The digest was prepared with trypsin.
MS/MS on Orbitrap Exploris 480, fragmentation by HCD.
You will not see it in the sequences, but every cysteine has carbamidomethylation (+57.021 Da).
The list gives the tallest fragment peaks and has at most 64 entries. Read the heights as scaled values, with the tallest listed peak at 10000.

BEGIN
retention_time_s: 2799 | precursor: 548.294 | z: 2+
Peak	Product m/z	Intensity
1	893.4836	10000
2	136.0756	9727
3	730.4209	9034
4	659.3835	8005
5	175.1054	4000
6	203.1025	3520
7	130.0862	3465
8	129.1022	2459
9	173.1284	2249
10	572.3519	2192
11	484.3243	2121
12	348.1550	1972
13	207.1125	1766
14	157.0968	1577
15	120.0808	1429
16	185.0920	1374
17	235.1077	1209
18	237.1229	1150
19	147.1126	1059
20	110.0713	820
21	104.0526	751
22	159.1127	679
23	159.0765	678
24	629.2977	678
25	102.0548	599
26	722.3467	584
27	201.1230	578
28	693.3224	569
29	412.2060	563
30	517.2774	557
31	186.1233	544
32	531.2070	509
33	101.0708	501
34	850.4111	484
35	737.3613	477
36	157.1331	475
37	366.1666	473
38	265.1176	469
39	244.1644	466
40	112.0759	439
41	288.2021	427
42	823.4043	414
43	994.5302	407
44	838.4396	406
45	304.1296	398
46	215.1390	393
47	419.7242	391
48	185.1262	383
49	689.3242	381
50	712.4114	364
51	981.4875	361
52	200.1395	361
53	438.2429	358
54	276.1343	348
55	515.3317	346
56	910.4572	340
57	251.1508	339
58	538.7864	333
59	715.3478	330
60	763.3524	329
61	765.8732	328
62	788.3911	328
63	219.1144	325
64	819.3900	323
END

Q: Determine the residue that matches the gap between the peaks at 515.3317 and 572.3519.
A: A difference of 57.0202 is observed; it matches glycine (G), residue mass 57.0215.

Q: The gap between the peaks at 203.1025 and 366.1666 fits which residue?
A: That is a gap of 163.0641, so it matches tyrosine (Y) (residue mass 163.0633).

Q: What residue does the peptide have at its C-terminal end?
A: That is arginine (R).

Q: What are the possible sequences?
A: TTYASGNIIR, probability 98%

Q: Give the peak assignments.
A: 136.08 (immonium Y) | 159.08 (internal AS) | 175.11 (a2) | 185.09 (b2-H2O) | 203.10 (b2) | 207.11 (internal YA-CO) | 235.11 (internal YA) | 237.12 (internal TY-CO) | 265.12 (internal TY) | 288.20 (y2) | 348.16 (b3-H2O) | 366.17 (b3) | 438.24 (y8-H2O^2) | 515.33 (y4) | 572.35 (y5) | 659.38 (y6) | 712.41 (y7-H2O) | 730.42 (y7) | 893.48 (y8) | 994.53 (y9)

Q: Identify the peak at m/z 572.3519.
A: The peak at m/z 572.3519 is y5: the last 5 residues (GNIIR), charge 1+.